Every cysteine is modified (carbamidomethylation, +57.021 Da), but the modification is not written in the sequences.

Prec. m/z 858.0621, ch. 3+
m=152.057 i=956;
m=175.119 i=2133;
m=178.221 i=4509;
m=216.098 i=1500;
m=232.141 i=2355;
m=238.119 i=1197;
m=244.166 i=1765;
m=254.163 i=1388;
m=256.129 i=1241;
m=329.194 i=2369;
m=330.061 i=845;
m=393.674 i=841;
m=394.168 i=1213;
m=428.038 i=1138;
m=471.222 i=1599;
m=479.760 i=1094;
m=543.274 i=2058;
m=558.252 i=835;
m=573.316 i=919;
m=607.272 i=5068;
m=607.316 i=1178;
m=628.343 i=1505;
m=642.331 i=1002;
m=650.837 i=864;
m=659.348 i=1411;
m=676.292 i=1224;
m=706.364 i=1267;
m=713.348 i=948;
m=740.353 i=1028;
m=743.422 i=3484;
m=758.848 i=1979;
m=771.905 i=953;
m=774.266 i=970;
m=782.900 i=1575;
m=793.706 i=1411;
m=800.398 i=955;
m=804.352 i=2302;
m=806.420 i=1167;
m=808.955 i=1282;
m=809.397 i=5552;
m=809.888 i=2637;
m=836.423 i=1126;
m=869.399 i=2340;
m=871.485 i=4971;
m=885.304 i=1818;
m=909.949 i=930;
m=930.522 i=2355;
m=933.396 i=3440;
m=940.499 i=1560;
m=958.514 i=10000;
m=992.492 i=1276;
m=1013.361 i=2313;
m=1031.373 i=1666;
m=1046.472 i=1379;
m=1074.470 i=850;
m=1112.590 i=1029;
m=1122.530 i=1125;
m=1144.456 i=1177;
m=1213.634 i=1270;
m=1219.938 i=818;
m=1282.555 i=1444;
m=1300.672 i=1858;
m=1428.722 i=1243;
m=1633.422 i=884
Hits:
1. TARPFGIQSPGTSQIEQS(ph)PMM(ox)GR 55%
2. TARPFGIQSPGTSQIEQS(ph)PM(ox)MGR 45%
The fragments leave the site open.
Source protein: Synaptopodin (Synpo, Q8CC35); Protein positions: 471-493; Taxon: Mus musculus; Precursor neutral mass: 2571.164 Da
Peak identities for the leading candidate: 958.514 = b_9, 607.272 = y_5, 871.485 = b_8, 743.422 = b_7, 933.396 = y_8-H3PO4, 329.194 = b_3, 232.141 = y_2, 930.522 = a_9, 1013.361 = y_8-H2O, 804.352 = y_7-H3PO4, 175.119 = y_1, 543.274 = y_5-CH4SO, 758.848 = y_14-H3PO4 2+, 1300.672 = b_13, 885.304 = y_7-NH3, 1031.373 = y_8, 471.222 = PGTSQ internal, 940.499 = b_9-H2O, 216.098 = QS internal, 254.163 = RP internal, 1046.472 = y_9-H3PO4, 1213.634 = b_12, 1428.722 = b_14, 256.129 = PGT internal, 676.292 = y_6-H3PO4, 238.119 = PGT-H2O internal, 607.316 = b_12 2+, 1144.456 = y_9, 479.760 = b_9 2+, 1112.590 = b_11, 642.331 = b_13-NH3 2+, 774.266 = y_6, 573.316 = b_5, 650.837 = b_13 2+

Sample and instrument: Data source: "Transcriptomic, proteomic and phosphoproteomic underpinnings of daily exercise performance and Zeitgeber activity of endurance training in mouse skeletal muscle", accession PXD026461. Sample species: Mus musculus.